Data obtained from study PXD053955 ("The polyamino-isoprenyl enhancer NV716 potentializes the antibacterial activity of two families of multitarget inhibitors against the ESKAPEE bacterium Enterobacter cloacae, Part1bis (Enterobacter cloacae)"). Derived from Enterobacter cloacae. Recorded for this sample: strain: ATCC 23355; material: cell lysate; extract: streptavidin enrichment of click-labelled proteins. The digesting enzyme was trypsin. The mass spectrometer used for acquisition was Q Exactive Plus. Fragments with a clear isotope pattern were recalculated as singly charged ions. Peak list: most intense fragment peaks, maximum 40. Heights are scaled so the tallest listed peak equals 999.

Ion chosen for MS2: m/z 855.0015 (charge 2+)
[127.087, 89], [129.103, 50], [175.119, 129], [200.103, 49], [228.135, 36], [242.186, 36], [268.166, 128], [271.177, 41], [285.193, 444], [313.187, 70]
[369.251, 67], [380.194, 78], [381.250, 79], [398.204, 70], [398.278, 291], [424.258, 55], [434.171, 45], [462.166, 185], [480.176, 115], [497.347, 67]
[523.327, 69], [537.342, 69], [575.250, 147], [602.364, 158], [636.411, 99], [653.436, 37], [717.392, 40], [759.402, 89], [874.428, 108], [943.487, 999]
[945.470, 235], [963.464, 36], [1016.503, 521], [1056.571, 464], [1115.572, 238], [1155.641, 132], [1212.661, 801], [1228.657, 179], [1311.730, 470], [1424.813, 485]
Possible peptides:
* IK[Carbamyl]LVGVIPEDQSVLR - probable
Monoisotopic mass: 1707.9883 Da | Neutral mass: 1707.988 Da
Marked peaks: 175.119 y1, 268.166 b2-NH3, 271.177 y2-NH3, 285.193 b2, 369.251 int. LVGV, 381.250 b3-NH3, 398.278 b3, 497.347 b4, 537.342 b5-NH3, 602.364 y5, 636.411 b6-NH3, 653.436 b6, 717.392 y6, 943.487 y8, 1056.571 y9, 1155.641 y10, 1212.661 y11, 1311.730 y12, 1424.813 y13